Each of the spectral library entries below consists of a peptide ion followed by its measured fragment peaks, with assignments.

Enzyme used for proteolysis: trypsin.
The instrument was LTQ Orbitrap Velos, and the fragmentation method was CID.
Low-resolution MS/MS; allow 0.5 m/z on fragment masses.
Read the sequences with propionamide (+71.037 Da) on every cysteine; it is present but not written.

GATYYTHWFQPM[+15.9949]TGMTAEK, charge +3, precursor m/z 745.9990
482.2: 73
483.0: 43
491.4: 1000 "y9(2+)"
492.2: 69
537.7: 59
538.3: 46 "b5-H2O"
541.4: 42
546.2: 94
547.0: 38
550.6: 87
555.4: 125 "y10(2+) or b9-H2O(2+)"
564.2: 131 "b9(2+)"
564.9: 70
572.8: 44
605.7: 42
610.7: 83
614.5: 117
619.5: 495 "b10-H2O(2+)"
620.3: 84
624.9: 48
628.5: 451 "b10(2+)"
629.4: 58
632.7: 58
636.5: 58 "y6"
697.6: 102
703.5: 82 "y17(3+)"
724.5: 43
725.2: 48
727.2: 39
728.4: 122
729.3: 62
733.3: 49
734.4: 252
735.2: 59
737.3: 136 "y7"
801.3: 39
840.9: 60 "y14(2+)"
841.7: 39
863.4: 38
884.5: 50 "y8"
895.8: 39
902.1: 93
910.6: 92
917.6: 37
922.7: 272 "y15(2+)"
923.6: 87
963.5: 55
970.6: 40
981.5: 835 "y9"
982.5: 288 "y9 iso1"
983.6: 73
1004.3: 111 "y16(2+)"
1005.3: 175
1006.2: 107
1023.6: 47
1054.6: 46 "y17(2+)"
1109.6: 51
1127.6: 89 "b9"
1128.6: 83
1151.6: 40
1237.7: 42
1255.7: 313 "b10"
1256.6: 180
1257.7: 72
Chance of being right: 95%

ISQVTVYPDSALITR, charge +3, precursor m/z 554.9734
276.2: 34 "y2"
374.8: 139
389.2: 201 "y3"
396.3: 42 "b7(2+)"
413.4: 44
427.9: 181 "y8-H2O(2+)"
436.8: 680 "y8(2+)"
490.1: 30
495.3: 37
496.4: 31
501.5: 31
502.3: 164 "y4"
503.4: 34 "y4 iso1"
509.2: 103
509.9: 70
511.2: 42
518.4: 1000 "y9(2+)"
523.1: 32
525.2: 44
528.4: 42
533.5: 43
534.3: 94
536.4: 290
537.4: 146
540.2: 47
542.9: 149
545.6: 228 "b10(2+)"
546.4: 123
572.2: 66
573.3: 60
581.5: 70
609.8: 60
610.4: 218 "b6-H2O"
611.3: 65
618.5: 117 "y11(2+)"
628.3: 526 "b6"
629.5: 142 "b6 iso1"
636.0: 47
637.6: 127
638.4: 43
647.3: 32
660.5: 59 "y6"
678.6: 231
679.3: 35
694.5: 74 "b13(2+)"
726.1: 33
731.8: 39
735.1: 163
739.0: 47
744.7: 38
748.4: 72
749.4: 39
767.7: 73
773.5: 101
774.5: 45
775.5: 49
791.5: 209 "b7"
792.4: 48 "b7 iso1"
843.6: 82
844.6: 58
854.5: 48 "y8-H2O"
872.5: 202 "y8"
873.4: 48 "y8 iso1"
1161.5: 44 "b11"
Chance of being right: 99%

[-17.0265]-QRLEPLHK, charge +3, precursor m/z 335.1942
129.1: 47
130.0: 65
147.0: 67 "y1"
175.1: 43
218.1: 56
238.7: 125
241.8: 40
245.0: 56
247.6: 203 "y4(2+)"
251.1: 36
254.9: 33
255.7: 44
263.3: 64
264.2: 41
266.2: 42
272.3: 38
273.1: 29
275.1: 45
277.3: 47
278.3: 32
281.3: 69
284.2: 59 "y2"
285.2: 28
289.0: 35
291.2: 58
292.2: 26
293.0: 30
293.9: 29
303.3: 39
304.3: 35
305.2: 30
307.1: 31
313.4: 38
314.4: 42
316.2: 43
317.1: 210
318.1: 39
319.8: 57
320.7: 52
322.8: 112
323.6: 163
325.4: 94
326.3: 132
329.0: 1000 "precursor-H2O(3+)"
353.3: 30
362.2: 73
371.3: 99
381.2: 127 "b3"
385.3: 27
390.4: 33
397.2: 47 "y3"
400.3: 42
406.9: 42
415.2: 33
417.3: 38
420.4: 42
429.0: 122
429.8: 53
438.4: 107
467.2: 77
493.9: 474 "y4"
495.1: 39 "y4 iso1"
510.3: 157 "b4"
511.3: 34 "b4 iso1"
Chance of being right: 95%